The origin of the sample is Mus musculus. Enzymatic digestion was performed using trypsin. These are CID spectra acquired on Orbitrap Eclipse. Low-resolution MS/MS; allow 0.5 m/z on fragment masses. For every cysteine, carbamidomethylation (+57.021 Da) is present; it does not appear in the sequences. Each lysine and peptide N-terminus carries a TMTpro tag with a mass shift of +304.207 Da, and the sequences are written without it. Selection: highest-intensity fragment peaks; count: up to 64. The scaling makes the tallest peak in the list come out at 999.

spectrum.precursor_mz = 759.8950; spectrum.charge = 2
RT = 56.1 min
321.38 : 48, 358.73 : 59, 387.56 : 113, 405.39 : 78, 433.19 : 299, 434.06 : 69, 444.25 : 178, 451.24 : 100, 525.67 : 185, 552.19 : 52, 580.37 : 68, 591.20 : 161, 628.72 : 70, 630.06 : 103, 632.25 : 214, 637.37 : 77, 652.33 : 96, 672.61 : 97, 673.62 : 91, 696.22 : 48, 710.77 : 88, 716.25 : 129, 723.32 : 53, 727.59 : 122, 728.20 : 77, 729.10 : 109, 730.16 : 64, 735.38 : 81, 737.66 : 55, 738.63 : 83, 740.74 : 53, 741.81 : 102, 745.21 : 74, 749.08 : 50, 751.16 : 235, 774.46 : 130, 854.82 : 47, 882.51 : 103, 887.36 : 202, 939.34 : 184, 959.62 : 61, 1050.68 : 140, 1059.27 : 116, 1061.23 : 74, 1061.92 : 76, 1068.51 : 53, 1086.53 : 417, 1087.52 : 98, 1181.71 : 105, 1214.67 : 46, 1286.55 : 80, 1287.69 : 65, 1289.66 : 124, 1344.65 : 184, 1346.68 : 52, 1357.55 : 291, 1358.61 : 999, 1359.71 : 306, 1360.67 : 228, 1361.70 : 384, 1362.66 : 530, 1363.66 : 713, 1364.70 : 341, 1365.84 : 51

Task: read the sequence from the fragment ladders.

The precursor ion at m/z 759.8950 carries charge 2+, so its neutral mass is 1517.775 Da.

y series, reading in from the C-terminus, initial value water plus a proton (19.018):
y ion 632.25: +613.23 = unidentified residues
y ion 745.21: +112.96 = L/I
y ion 882.51: +137.30 = H
y ion 939.34: +56.83 = G
y ion 1086.53: +147.19 = F
From: last y ion; to: whole peptide (MH+); difference: 432.25 = Q with the terminal +304.21

Beginning at a proton (1.007), read the b ions from the N-terminus:
b1 433.19: +432.18 = Q with the terminal +304.21
b2 580.37: +147.18 = F
b3 637.37: +57.00 = G
b4 774.46: +137.09 = H
b5 887.36: +112.90 = L/I
b6 1050.68: +163.32 = Y
b7 1181.71: +131.03 = M
b8 1344.65: +162.94 = Y
Taking water and the last b ion from MH+ leaves 156.12 = R

Answer: the peptide is QFGHIYMYR, with calculated mass 1517.777 Da. The ladders do not distinguish L from I.

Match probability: 99%
Peak identities:
m/z 1086.53: y8
m/z 433.19: b1
m/z 751.16: parent-H2O++
m/z 632.25: y4
m/z 887.36: b5
m/z 1344.65: b8
m/z 939.34: y7
m/z 444.25: b5++
m/z 1050.68: b6
m/z 774.46: b4
m/z 1181.71: b7
m/z 882.51: y6
m/z 451.24: y3-H2O
m/z 1087.52: y8 M+1
m/z 405.39: a1
m/z 728.20: y5-NH3
m/z 637.37: b3
m/z 745.21: y5
m/z 434.06: b1 M+1
m/z 580.37: b2
m/z 1068.51: y8-H2O
m/z 552.19: a2